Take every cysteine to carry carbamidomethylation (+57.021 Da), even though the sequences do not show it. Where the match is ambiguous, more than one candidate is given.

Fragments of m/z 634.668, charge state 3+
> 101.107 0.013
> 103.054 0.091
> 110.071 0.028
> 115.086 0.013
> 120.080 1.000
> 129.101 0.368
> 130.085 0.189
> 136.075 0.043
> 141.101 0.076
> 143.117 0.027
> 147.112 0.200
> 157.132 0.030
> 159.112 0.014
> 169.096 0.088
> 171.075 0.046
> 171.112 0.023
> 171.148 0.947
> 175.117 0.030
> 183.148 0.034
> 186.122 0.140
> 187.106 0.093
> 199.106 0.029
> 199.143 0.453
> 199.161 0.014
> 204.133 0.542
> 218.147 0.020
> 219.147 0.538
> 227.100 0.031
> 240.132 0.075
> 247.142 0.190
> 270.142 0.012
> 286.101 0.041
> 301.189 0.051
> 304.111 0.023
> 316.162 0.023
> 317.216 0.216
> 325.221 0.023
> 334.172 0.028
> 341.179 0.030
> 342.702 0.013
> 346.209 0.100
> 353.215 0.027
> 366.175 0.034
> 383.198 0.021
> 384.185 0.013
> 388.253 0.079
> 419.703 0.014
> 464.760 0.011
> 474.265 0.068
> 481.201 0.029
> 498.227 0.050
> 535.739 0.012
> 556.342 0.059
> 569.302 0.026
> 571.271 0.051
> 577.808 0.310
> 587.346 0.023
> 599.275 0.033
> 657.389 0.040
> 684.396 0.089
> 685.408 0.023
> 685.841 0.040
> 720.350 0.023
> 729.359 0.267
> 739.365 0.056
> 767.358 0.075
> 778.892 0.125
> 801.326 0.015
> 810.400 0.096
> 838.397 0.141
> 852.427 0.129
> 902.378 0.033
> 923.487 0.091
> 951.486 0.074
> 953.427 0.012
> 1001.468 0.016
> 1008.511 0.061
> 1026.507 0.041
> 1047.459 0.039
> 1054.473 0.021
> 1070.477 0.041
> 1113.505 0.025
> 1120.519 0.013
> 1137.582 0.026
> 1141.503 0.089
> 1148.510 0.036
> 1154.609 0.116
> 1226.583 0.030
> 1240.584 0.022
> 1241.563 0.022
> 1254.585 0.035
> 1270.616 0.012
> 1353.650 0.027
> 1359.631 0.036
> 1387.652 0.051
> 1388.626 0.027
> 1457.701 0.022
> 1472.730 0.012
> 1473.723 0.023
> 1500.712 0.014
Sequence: VVFVSTDPERDTPAALGK
Estimated confidence: 99%
Other contenders: none
Modified residues: none
Chemical formula: C84H136N22O28
Theoretical neutral mass: 1900.9894 Da
Explained intensity: 77%
Bonds covered: 12 of 17
Species: Streptomyces coelicolor
Observed mass: 1900.982 Da
Residues whose order the peaks leave open: T6-D7, P8-E9, R10-D11, P13-A14
Explained peaks: 101.107 (imm(K)), 120.080 (imm(F)), 129.101 (y1-H2O), 130.085 (y1-NH3), 141.101 (internal PA-CO), 143.117 (internal LG-CO), 147.112 (y1), 159.112 (y3^2), 169.096 (internal PA), 171.112 (internal LG), 171.148 (a2), 186.122 (y2-H2O), 187.106 (y2-NH3), 199.106 (internal TP), 199.143 (b2), 204.133 (y2), 219.147 (internal VF-CO), 227.100 (internal PE), 240.132 (internal PAA), 247.142 (internal VF), 270.142 (internal TPA), 286.101 (internal STD-H2O), 304.111 (internal STD), 316.162 (internal FVS-H2O), 317.216 (y3), 334.172 (internal FVS), 341.179 (internal TPAA), 346.209 (b3), 353.215 (internal PAAL), 383.198 (internal PER), 388.253 (y4), 464.760 (y9^2), 498.227 (internal DPER), 556.342 (y6), 577.808 (y11^2), 599.275 (internal PERDT), 657.389 (y7), 685.841 (y13^2), 720.350 (y14-H2O^2), 729.359 (y14^2), 778.892 (y15^2), 852.427 (y16^2), 1137.582 (y11-NH3), 1154.609 (y11), 1353.650 (y13-NH3), 1457.701 (y14)

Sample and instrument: Organism(s): Streptomyces coelicolor A3(2). The sample: strain: A3(2); material: 70S ribosome fraction; genotype: wild type; treatment: untreated. Enzyme: trypsin. For these measurements the instrument was Q Exactive and fragmentation was done by HCD.